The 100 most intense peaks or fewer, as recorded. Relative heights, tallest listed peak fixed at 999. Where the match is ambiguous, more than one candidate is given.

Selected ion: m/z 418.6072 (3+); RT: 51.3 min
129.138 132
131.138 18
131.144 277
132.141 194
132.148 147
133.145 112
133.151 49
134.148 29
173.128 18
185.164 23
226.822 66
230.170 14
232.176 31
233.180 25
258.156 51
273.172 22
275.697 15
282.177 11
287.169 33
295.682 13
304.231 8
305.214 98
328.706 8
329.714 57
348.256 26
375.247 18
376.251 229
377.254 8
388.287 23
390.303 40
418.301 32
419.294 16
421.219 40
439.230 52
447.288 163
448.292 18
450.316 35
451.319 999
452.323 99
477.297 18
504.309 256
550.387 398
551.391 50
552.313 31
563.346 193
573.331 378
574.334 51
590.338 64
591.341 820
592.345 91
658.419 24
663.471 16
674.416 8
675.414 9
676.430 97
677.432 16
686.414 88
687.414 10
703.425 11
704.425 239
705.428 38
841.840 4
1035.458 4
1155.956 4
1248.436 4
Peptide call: (+304.21)-AAGSLVK(+304.21)
Probability correct: 99%
Other possibilities: none in contention
Mods: a TMTpro tag on the N-terminus and a TMTpro tag on K7; Theoretical neutral mass: 1252.8000 Da; Bonds covered: 6 of 6; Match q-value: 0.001
Explained peaks:
* 129.138 = reporter ion
* 131.138 = reporter ion
* 131.144 = reporter ion
* 132.141 = reporter ion
* 132.148 = reporter ion
* 133.145 = reporter ion
* 133.151 = reporter ion
* 134.148 = reporter ion
* 275.697 = y2++
* 305.214 = tag ion
* 348.256 = a1+
* 376.251 = b1+
* 377.254 = b1+ 13C
* 447.288 = b2+
* 448.292 = b2+ 13C
* 451.319 = y1+
* 452.323 = y1+ 13C
* 504.309 = b3+
* 550.387 = y2+
* 551.391 = y2+ 13C
* 563.346 = a4+
* 573.331 = b4-H2O+
* 574.334 = b4-H2O+ 13C
* 591.341 = b4+
* 592.345 = b4+ 13C
* 663.471 = y3+
* 676.430 = a5+
* 677.432 = a5+ 13C
* 686.414 = b5-H2O+
* 687.414 = b5-H2O+ 13C
* 704.425 = b5+
* 705.428 = b5+ 13C

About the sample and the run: Enzyme used for proteolysis: trypsin. Run on Orbitrap Fusion Lumos.